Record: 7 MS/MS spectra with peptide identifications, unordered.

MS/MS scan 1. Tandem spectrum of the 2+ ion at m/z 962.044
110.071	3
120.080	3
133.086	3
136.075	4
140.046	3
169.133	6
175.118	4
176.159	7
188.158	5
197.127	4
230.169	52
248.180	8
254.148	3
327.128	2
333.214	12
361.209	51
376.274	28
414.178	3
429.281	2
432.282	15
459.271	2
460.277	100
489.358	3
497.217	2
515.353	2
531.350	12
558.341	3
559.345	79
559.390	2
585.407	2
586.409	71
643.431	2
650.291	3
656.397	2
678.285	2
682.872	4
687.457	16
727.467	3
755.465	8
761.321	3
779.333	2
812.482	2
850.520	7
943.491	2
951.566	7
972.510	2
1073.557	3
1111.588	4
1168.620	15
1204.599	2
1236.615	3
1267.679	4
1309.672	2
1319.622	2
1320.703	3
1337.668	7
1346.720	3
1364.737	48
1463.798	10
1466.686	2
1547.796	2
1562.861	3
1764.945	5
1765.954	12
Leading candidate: (tmt)-MVVPVGC(cam)TYTPLK(tmt)
Confidence in the match: 99%
Elemental formula: C82[13C]8H149N17[15N]2O22S2
Precursor neutral mass: 1922.073 Da
Order not shown by the fragments: none
What each peak is: {"460.277": "b2+", "559.345": "b3+", "586.409": "y3+", "230.169": "cleaved tag", "361.209": "b1+", "1364.737": "y10+", "376.274": "y1+", "687.457": "y4+", "1168.620": "y8+", "432.282": "a2+", "333.214": "a1+", "531.350": "a3+", "1463.798": "y11+", "755.465": "b5+", "850.520": "y5+", "1337.668": "b10+", "951.566": "y6+", "169.133": "internal VP-CO", "682.872": "y10++", "136.075": "imm. Y", "1111.588": "y7+", "197.127": "internal VP", "1267.679": "y9+", "1236.615": "b9+", "1562.861": "y12+", "727.467": "a5+", "254.148": "internal PVG", "1346.720": "y10-H2O+", "489.358": "y2+", "414.178": "internal PVGC(cam)", "1073.557": "b8+", "1309.672": "a10+", "812.482": "b6+", "1547.796": "b12+", "678.285": "internal PVGC(cam)TY", "972.510": "b7+", "656.397": "b4+"}

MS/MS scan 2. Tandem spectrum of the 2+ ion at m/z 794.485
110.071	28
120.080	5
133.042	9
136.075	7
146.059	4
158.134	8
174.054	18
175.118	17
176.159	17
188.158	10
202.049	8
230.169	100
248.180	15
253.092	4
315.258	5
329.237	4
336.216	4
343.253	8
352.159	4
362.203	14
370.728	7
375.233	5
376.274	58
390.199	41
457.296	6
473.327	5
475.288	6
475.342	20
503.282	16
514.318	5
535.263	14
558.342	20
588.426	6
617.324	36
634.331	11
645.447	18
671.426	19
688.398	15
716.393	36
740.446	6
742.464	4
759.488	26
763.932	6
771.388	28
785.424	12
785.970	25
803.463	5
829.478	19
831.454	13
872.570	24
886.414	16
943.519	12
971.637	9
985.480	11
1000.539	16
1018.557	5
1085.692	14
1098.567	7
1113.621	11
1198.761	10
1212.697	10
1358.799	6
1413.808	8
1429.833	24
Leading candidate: (tmt)-C(cam)INVINGLVK(tmt)
Confidence in the match: 99%
Elemental formula: C65[13C]8H128N16[15N]2O18S
Precursor neutral mass: 1586.955 Da
Order not shown by the fragments: none
What each peak is: {"230.169": "cleaved tag", "376.274": "y1+", "390.199": "b1+", "617.324": "b3+", "716.393": "b4+", "759.488": "y5+", "785.970": "parent-NH3++", "872.570": "y6+", "475.342": "y2+", "829.478": "b5+", "645.447": "y4+", "503.282": "b2+", "1000.539": "b7+", "688.398": "a4+", "1085.692": "y8+", "362.203": "a1+", "943.519": "b6+", "1113.621": "b8+", "1198.761": "y9+", "1212.697": "b9+", "133.042": "imm. C(cam)", "971.637": "y7+", "475.288": "a2+", "588.426": "y3+", "742.464": "y5-NH3+"}

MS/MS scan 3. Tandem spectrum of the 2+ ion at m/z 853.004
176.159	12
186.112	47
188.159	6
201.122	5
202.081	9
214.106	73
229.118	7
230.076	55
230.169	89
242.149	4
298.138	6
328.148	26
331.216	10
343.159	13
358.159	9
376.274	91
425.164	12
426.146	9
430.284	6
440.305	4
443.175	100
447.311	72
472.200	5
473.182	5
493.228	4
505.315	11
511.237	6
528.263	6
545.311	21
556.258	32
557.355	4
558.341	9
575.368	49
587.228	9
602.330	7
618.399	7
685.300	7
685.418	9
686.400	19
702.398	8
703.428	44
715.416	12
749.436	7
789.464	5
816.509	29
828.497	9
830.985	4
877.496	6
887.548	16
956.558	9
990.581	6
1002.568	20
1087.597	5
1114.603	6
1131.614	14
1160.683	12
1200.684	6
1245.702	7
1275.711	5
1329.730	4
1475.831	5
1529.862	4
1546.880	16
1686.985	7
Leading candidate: (tmt)-TVDGLLQMIEK(tmt)
Confidence in the match: 99%
Elemental formula: C70[13C]8H135N15[15N]2O22S
Precursor neutral mass: 1703.993 Da
Order not shown by the fragments: none
What each peak is: {"376.274": "y1+", "230.169": "cleaved tag", "545.311": "b3+", "715.416": "b5+", "1160.683": "y8+", "505.315": "y2+", "331.216": "b1+", "828.497": "b6+", "956.558": "b7+", "749.436": "y4+", "618.399": "y3+", "602.330": "b4+", "990.581": "y6+", "1200.684": "b9+", "877.496": "y5+", "430.284": "b2+", "1275.711": "y9+", "1087.597": "b8+", "1329.730": "b10+"}

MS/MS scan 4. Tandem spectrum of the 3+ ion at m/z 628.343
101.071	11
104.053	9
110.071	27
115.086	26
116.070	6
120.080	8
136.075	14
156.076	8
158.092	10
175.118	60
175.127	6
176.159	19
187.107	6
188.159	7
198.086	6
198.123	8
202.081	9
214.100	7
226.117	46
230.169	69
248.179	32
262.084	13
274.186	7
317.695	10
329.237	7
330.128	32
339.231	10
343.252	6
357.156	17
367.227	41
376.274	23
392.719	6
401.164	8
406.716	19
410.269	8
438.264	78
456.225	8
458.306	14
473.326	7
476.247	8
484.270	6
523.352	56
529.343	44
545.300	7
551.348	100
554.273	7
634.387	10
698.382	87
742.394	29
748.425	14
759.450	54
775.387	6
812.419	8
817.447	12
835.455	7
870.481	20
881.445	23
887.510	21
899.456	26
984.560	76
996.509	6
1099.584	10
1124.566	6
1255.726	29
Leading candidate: (tmt)-HAIM(ox)NSPQMVAALVR
Confidence in the match: 99%
Elemental formula: C78[13C]4H140N23[15N]O22S2
Precursor neutral mass: 1882.007 Da
Order not shown by the fragments: M9-V10, A12-L13
What each peak is: {"551.348": "b3+", "698.382": "b4+", "438.264": "b2+", "984.560": "y9+", "230.169": "cleaved tag", "175.118": "y1+", "523.352": "a3+", "759.450": "y7+", "226.117": "internal PQ", "529.343": "y5+", "367.227": "b1+", "110.071": "imm. H", "899.456": "b6+", "881.445": "b6-H2O+", "887.510": "y8+", "870.481": "y8-NH3+", "406.716": "b5++", "357.156": "internal PQM", "748.425": "b5-CH4SO+", "458.306": "y4+", "262.084": "internal M(ox)N", "101.071": "imm. Q", "339.231": "a1+", "634.387": "b4-CH4SO+", "158.092": "y1-NH3+", "202.081": "internal NS", "104.053": "imm. M", "812.419": "b5+", "456.225": "internal PQMV", "198.123": "internal PQ-CO", "410.269": "a2+", "274.186": "y2+", "835.455": "b6-CH4SO+", "554.273": "b8-NH3++", "996.509": "b7+", "1124.566": "b8+", "484.270": "y9-NH3++"}

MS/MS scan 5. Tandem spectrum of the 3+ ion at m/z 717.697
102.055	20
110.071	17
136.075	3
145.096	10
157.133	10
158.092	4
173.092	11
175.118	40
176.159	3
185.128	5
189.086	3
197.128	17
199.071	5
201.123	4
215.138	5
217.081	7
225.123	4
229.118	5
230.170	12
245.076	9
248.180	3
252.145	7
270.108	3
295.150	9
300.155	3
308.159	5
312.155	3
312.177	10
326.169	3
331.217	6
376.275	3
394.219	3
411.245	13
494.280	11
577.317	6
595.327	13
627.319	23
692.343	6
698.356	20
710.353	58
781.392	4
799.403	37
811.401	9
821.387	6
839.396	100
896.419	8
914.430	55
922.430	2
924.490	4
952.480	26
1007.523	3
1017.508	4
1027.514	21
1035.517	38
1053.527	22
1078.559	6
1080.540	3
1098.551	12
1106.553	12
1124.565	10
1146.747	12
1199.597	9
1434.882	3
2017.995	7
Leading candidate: (tmt)-TYTDELTAIDTASEVHR
Confidence in the match: 99%
Elemental formula: C89[13C]4H148N23[15N]O34
Precursor neutral mass: 2150.069 Da
Order not shown by the fragments: S13-E14
What each peak is: {"839.396": "b5+", "710.353": "b4+", "914.430": "y8+", "175.118": "y1+", "1035.517": "b7-H2O+", "799.403": "y7+", "952.480": "b6+", "627.319": "y5+", "1053.527": "b7+", "1027.514": "y9+", "698.356": "y6+", "102.055": "imm. E", "197.128": "internal LT-H2O", "110.071": "imm. H", "411.245": "y3+", "595.327": "b3+", "230.170": "cleaved tag", "1098.551": "y10+", "1106.553": "b8-H2O+", "494.280": "b2+", "173.092": "internal TA", "157.133": "internal AI-CO", "1124.565": "b8+", "145.096": "internal TA-CO", "312.177": "y2+", "811.401": "a5+", "295.150": "y2-NH3+", "245.076": "internal DE", "1199.597": "y11+", "896.419": "y8-H2O+", "217.081": "internal TD", "331.217": "b1+", "692.343": "b4-H2O+", "821.387": "b5-H2O+", "577.317": "b3-H2O+", "229.118": "internal ID", "199.071": "internal TD-H2O", "185.128": "internal AI", "215.138": "internal LT", "158.092": "y1-NH3+", "924.490": "a6+", "781.392": "y7-H2O+", "201.123": "internal ID-CO", "1080.540": "y10-H2O+", "300.155": "internal AID", "136.075": "imm. Y", "394.219": "y3-NH3+", "189.086": "internal TD-CO"}

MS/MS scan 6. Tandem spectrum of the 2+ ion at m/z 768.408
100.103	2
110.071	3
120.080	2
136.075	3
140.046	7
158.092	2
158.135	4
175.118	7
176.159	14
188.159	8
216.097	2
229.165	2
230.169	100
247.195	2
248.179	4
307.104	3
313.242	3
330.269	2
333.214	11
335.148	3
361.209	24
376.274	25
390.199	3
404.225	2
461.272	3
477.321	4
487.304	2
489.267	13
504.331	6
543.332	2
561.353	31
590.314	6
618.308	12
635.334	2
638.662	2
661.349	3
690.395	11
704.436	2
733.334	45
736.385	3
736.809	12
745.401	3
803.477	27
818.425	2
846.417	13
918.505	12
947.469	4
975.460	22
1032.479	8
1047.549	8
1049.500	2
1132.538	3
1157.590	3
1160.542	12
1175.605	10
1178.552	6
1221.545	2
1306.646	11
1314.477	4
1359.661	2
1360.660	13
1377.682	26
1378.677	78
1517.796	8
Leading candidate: (tmt)-MQEDLEGQK(tmt)
Confidence in the match: 99%
Elemental formula: C59[13C]8H112N14[15N]2O22S
Precursor neutral mass: 1534.801 Da
Order not shown by the fragments: none
What each peak is: {"230.169": "cleaved tag", "733.334": "b4+", "561.353": "y3+", "803.477": "y5+", "376.274": "y1+", "361.209": "b1+", "975.460": "b6+", "846.417": "b5+", "489.267": "b2+", "618.308": "b3+", "918.505": "y6+", "1160.542": "b8+", "333.214": "a1+", "690.395": "y4+", "1175.605": "y8+", "1032.479": "b7+", "1047.549": "y7+", "590.314": "a3+", "504.331": "y2+", "947.469": "a6+", "461.272": "a2+", "1132.538": "a8+", "1157.590": "y8-H2O+", "487.304": "y2-NH3+", "818.425": "a5+"}

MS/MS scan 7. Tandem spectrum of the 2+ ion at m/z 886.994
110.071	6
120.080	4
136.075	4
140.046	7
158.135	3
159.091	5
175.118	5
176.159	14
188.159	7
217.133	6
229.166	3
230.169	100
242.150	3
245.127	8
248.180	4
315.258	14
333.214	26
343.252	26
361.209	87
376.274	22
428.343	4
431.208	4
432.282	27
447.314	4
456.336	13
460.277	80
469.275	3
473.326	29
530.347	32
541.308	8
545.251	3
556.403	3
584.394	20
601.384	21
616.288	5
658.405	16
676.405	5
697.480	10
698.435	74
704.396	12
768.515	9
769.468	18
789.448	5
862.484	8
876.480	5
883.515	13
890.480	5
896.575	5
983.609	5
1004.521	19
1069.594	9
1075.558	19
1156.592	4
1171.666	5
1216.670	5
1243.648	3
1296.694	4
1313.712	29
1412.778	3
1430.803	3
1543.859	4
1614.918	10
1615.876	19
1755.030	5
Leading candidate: (tmt)-MVPFWNAPAGPK(tmt)
Confidence in the match: 99%
Elemental formula: C79[13C]8H131N17[15N]2O18S
Precursor neutral mass: 1771.973 Da
Order not shown by the fragments: none
What each peak is: {"230.169": "cleaved tag", "361.209": "b1+", "460.277": "b2+", "698.435": "y5+", "530.347": "y3+", "473.326": "y2+", "1313.712": "y10+", "432.282": "a2+", "333.214": "a1+", "376.274": "y1+", "601.384": "y4+", "1075.558": "b7+", "1004.521": "b6+", "769.468": "y6+", "883.515": "y7+", "704.396": "b4+", "1069.594": "y8+", "245.127": "internal PF", "862.484": "a5+", "217.133": "internal PF-CO", "159.091": "imm. W", "676.405": "a4+", "616.288": "internal PFWNA", "890.480": "b5+", "1216.670": "y9+", "1296.694": "y10-NH3+", "431.208": "internal PFW", "120.080": "imm. F", "545.251": "internal PFWN", "1243.648": "b9+", "1412.778": "y11+"}

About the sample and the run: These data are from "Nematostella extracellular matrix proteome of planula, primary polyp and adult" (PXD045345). The sample was obtained from Nematostella vectensis. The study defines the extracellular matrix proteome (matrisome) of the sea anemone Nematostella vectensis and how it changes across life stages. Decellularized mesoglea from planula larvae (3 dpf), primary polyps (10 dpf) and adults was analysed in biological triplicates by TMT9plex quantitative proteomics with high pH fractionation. Protein cleavage by trypsin. Data were collected on Q Exactive.